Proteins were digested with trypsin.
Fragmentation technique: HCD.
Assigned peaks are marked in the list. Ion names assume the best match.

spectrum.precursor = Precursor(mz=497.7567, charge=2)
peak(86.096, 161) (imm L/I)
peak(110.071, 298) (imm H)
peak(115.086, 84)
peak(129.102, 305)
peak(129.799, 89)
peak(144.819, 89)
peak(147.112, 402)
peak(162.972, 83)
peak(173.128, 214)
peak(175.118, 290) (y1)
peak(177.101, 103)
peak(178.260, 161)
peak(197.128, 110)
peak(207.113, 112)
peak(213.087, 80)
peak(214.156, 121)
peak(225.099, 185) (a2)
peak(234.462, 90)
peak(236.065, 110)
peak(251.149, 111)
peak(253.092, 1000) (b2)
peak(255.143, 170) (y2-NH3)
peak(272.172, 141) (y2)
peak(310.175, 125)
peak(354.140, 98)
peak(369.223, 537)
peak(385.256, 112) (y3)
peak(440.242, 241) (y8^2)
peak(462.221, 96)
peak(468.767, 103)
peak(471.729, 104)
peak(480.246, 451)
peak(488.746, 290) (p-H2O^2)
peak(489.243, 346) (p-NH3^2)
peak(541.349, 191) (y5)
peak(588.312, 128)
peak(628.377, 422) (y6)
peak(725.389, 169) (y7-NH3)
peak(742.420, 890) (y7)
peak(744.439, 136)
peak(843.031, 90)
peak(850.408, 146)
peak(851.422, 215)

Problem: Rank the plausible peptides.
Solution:
1. DHNSGVLPR, very strong, 99%

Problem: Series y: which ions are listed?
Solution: y1, y2, y3, y5, y6, y7 and y8.

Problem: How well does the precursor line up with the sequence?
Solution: The theoretical value, m/z 497.7569, yields a relative error of -0.3 ppm.

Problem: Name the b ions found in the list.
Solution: b2.